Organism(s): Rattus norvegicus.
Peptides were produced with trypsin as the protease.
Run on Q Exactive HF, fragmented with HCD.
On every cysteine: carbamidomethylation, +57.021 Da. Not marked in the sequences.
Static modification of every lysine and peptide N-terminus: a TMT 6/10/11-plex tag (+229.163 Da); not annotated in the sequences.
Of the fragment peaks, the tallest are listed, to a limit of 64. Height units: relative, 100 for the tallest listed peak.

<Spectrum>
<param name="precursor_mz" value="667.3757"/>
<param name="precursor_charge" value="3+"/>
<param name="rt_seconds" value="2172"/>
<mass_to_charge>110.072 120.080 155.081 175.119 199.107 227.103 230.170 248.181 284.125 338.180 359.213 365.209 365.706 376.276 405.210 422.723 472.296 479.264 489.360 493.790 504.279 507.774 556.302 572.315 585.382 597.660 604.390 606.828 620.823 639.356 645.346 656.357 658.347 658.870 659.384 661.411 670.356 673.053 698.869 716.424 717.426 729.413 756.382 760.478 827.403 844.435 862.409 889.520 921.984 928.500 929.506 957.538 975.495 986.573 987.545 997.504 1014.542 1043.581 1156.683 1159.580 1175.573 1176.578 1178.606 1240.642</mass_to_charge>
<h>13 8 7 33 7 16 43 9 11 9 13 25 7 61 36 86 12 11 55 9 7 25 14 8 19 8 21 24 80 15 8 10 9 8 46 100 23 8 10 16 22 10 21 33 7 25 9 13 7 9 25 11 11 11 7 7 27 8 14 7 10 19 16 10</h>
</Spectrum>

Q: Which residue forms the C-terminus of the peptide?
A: Lysine [K].

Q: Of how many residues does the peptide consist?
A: It has 14 residues.

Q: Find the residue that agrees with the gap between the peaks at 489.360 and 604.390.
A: The match is aspartate (D): gap 115.030, residue mass 115.027.

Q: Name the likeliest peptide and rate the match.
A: REVDDLGPEVGDIK (confidence 99%)

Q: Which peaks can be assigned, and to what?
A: 155.081 is internal-GP | 199.107 is internal-PE-CO | 227.103 is internal-PE | 230.170 is intact tag | 284.125 is internal-GPE | 365.209 is b4(2+) | 376.276 is y1 | 422.723 is b5(2+) | 479.264 is b6(2+) | 489.360 is y2 | 493.790 is y7(2+) | 507.774 is b7(2+) | 556.302 is b8(2+) | 604.390 is y3 | 620.823 is b9(2+) | 661.411 is y4 | 670.356 is b10(2+) | 698.869 is b11(2+) | 729.413 is b4 | 756.382 is b12(2+) | 760.478 is y5 | 827.403 is b5-NH3 | 844.435 is b5 | 889.520 is y6 | 986.573 is y7 | 1014.542 is b7 | 1156.683 is y9 | 1240.642 is b9
Looks chimeric with: ELLMPDTER, 2+, precursor 666.86. Ions: 175.119 is y1 | 405.210 is y3 | 472.296 is b2 | 585.382 is b3 | 716.424 is b4 | 928.500 is b6